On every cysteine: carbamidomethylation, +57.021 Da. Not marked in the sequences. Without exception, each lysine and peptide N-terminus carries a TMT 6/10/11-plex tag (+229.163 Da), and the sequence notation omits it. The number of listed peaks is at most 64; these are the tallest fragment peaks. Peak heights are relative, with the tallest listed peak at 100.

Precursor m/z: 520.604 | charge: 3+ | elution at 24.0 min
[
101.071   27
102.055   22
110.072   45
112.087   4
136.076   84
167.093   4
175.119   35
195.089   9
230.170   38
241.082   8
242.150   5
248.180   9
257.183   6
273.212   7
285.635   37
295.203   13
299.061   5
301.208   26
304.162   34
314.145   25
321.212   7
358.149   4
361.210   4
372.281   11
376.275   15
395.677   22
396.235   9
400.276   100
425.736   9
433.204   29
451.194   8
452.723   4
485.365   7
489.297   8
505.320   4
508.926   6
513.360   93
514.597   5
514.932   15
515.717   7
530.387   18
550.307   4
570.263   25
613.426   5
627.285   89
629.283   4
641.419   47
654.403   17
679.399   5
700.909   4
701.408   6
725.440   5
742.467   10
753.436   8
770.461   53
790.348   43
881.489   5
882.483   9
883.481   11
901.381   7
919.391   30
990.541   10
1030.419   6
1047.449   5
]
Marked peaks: 175.119: y1 +R; 304.162: y2 +E; 433.204: y3 +E; 570.263: y4 +H; 285.635: y4^2; 627.285: y5 +G; 314.145: y5^2; 790.348: y6 +Y; 395.677: y6^2; 919.391: y7 +E; 1047.449: y8 +Q; 301.208: b1 +A; 400.276: b2 +V; 513.360: b3 +L; 641.419: b4 +Q; 770.461: b5 +E; 990.541: b7 +YG; 901.381: y7-H2O; 451.194: y7-H2O^2; 1030.419: y8-NH3; 515.717: y8-NH3^2; 753.436: b5-NH3; 273.212: a1; 372.281: a2; 485.365: a3; 613.426: a4; 742.467: a5; 514.597: parent-H2O^3; 514.932: parent-NH3^3; 167.093: int(GH-CO); 195.089: int(GH); 242.150: int(LQ); 358.149: int(YGH); 101.071: imm Q; 102.055: imm E; 110.072: imm H; 112.087: imm R-NH3; 136.076: imm Y; 230.170: whole tag
Peptide matches:
* AVLQEYGHEER - 0.99
Molecular formula: C65[13C]4H107N18[15N]O22
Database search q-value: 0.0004
Source protein: E3 ubiquitin-protein ligase TRIM32 (Trim32, Q8CH72)
Protein positions: 184-194
Species: Mus musculus
Neutral mass: 1558.790 Da
Residues the ladder does not order: none

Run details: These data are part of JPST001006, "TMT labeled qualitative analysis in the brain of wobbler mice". Species: Mus musculus. Protein cleavage by trypsin. These spectra were measured on Q Exactive.